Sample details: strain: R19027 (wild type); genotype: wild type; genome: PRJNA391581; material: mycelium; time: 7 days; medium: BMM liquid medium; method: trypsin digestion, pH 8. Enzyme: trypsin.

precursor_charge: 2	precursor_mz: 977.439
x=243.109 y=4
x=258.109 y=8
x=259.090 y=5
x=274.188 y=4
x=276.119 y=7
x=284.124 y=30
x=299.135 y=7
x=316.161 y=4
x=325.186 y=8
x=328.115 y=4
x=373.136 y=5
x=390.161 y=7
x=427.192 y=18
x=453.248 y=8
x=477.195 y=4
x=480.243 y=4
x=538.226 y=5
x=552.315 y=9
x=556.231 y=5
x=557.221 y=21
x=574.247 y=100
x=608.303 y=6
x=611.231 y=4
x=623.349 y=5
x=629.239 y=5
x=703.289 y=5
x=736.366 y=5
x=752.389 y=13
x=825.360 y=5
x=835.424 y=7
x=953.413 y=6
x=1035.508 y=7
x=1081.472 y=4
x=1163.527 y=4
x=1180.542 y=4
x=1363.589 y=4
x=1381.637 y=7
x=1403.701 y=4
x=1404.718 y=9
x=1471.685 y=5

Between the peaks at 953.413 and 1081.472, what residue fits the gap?
The difference is 128.059, which corresponds to glutamine (Q), residue mass 128.059.

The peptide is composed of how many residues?
Length: 18 residues.

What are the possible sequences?
  ESEPADPVQQVAEPSNQE: 99%

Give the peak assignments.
[(276.119, "y2"), (390.161, "y3"), (477.195, "y4"), (574.247, "y5"), (703.289, "y6"), (629.239, "b6"), (825.360, "b8"), (953.413, "b9"), (1081.472, "b10"), (1180.542, "b11"), (258.109, "y2-H2O"), (259.090, "y2-NH3"), (373.136, "y3-NH3"), (556.231, "y5-H2O"), (557.221, "y5-NH3"), (328.115, "b3-H2O"), (611.231, "b6-H2O"), (1163.527, "b11-NH3"), (1363.589, "b13-NH3"), (243.109, "int. NQ"), (284.124, "int. PAD"), (299.135, "int. PSN"), (325.186, "int. PVQ"), (427.192, "int. PSNQ"), (453.248, "int. PVQQ"), (480.243, "int. PADPV"), (552.315, "int. PVQQV"), (608.303, "int. PADPVQ"), (623.349, "int. PVQQVA")]

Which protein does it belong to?
Apopolysialoglycoprotein (SMACR_05449, A0A8S8ZNN6), residues 750 to 767.